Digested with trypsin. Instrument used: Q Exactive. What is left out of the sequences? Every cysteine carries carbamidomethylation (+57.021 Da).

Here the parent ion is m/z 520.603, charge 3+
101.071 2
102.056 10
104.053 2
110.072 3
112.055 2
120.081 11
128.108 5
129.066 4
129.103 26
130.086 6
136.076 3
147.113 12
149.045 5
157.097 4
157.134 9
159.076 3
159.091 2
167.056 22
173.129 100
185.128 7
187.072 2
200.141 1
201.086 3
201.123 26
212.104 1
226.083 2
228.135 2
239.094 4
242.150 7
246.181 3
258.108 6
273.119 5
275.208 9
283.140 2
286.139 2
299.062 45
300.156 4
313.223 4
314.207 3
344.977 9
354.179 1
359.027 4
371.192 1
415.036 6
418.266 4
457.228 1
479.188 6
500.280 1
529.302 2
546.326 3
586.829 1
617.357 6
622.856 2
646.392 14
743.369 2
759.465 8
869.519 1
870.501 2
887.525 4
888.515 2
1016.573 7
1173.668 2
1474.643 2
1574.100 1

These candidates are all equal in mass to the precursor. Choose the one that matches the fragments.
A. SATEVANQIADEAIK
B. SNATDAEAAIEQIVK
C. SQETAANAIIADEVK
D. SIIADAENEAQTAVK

D
Count of matched b and y ions: 2 for A, 3 for B, 2 for C and 7 for D.

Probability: 99%
Peaks accounted for: [(101.071, "imm(Q)"), (102.056, "imm(E)"), (129.103, "y1-H2O"), (130.086, "y1-NH3"), (147.113, "y1"), (173.129, "a2"), (201.123, "b2"), (246.181, "y2"), (258.108, "int(ADA)"), (300.156, "int(IAD)"), (314.207, "b3"), (371.192, "int(IADA)"), (418.266, "y4"), (529.302, "y5-NH3"), (546.326, "y5"), (617.357, "y6")]